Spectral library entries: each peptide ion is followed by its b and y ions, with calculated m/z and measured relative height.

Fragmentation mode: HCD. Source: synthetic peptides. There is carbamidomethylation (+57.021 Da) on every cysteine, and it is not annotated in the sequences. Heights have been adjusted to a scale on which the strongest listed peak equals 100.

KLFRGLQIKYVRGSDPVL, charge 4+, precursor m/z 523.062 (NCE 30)
132.102 40 y1
231.170 1 y2
422.264 3 b7(2+)
478.806 4 b8(2+)
542.853 3 b9(2+)
549.667 1 b14(3+)
588.009 100 b15(3+)
620.360 95 b16(3+)
653.383 18 b17(3+)
654.383 5 y17(3+)
881.510 14 b15(2+)
930.036 9 b16(2+)

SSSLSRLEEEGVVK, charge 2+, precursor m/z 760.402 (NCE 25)
147.113 60 y1
246.181 84 y2
402.271 34 y4
531.314 33 y5
588.281 44 b11(2+)
618.321 7 b6
637.815 42 b12(2+)
660.356 16 y6
673.370 12 y12(2+)
687.349 15 b13(2+)
731.405 5 b7
860.447 24 b8
902.483 5 y8
989.490 37 b9
1118.532 35 b10
1175.554 37 b11
1274.622 100 b12
1373.691 67 b13

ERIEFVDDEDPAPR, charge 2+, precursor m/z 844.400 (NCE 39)
175.119 7 y1
272.172 8 y2
286.151 4 b2
343.209 2 y3
399.235 1 b3
440.262 100 y4
528.278 5 b4
675.346 2 b5
684.331 2 y6
774.414 2 b6
799.358 2 y7
889.441 10 b7
914.385 1 y8
1004.468 11 b8
1133.511 3 b9
1160.522 2 y10
1248.538 17 b10

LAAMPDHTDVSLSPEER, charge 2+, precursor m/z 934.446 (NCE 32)
175.119 27 y1
185.128 41 b2
256.166 100 b3
304.162 12 y2
530.257 33 y4
617.289 27 y5
626.306 25 b12(2+)
635.307 34 y11(2+)
692.821 6 y12(2+)
730.373 12 y6
736.345 10 b7
741.347 72 y13(2+)
806.867 23 y14(2+)
817.405 50 y7
842.386 10 y15(2+)
847.391 5 b16(2+)
877.904 9 y16(2+)
916.473 46 y8
952.419 12 b9
1031.500 30 y9
1051.488 4 b10
1132.548 45 y10
1251.604 4 b12
1269.607 35 y11
1384.634 9 y12
1481.687 82 y13
1683.764 4 y15

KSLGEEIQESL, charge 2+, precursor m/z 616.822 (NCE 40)
132.102 97 y1
216.134 7 b2
219.134 100 y2
258.145 6 b5(2+)
322.666 2 b6(2+)
329.218 11 b3
348.177 1 y3
386.240 5 b4
515.282 20 b5
551.275 2 b10(2+)
644.325 58 b6
757.409 30 b7
885.468 10 b8
1014.510 3 b9

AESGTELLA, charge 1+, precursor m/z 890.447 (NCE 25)
201.087 3 b2
203.139 2 y2
288.119 4 b3
316.223 1 y3
345.140 1 b4
445.266 5 y4
446.188 9 b5
546.313 2 y5
575.231 38 b6
603.335 2 y6
688.315 100 b7
690.367 9 y7
801.399 82 b8

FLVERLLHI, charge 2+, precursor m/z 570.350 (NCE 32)
132.102 3 y1
261.160 30 b2
269.161 49 y2
323.190 2 b5(2+)
360.228 3 b3
382.245 3 y3
440.274 12 y7(2+)
496.816 13 y8(2+)
504.803 35 b8(2+)
645.372 12 b5
651.430 10 y5
758.456 18 b6
780.473 28 y6
871.540 100 b7
879.541 92 y7
992.625 17 y8
1008.599 12 b8

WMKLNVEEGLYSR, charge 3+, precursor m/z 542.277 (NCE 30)
175.119 10 y1
213.111 2 y3(2+)
262.151 22 y2
269.653 2 y4(2+)
318.127 5 b2
337.178 2 b5(2+)
386.712 3 b6(2+)
425.214 66 y3
446.222 2 b3
451.234 3 b7(2+)
538.298 20 y4
544.266 1 b9(2+)
559.306 4 b4
595.320 100 y5
654.351 19 y11(2+)
673.349 17 b5
719.872 20 y12(2+)
724.362 100 y6
772.417 15 b6
853.405 41 y7
901.460 6 b7
952.473 6 y8
1066.516 7 y9
1087.524 3 b9
1179.600 8 y10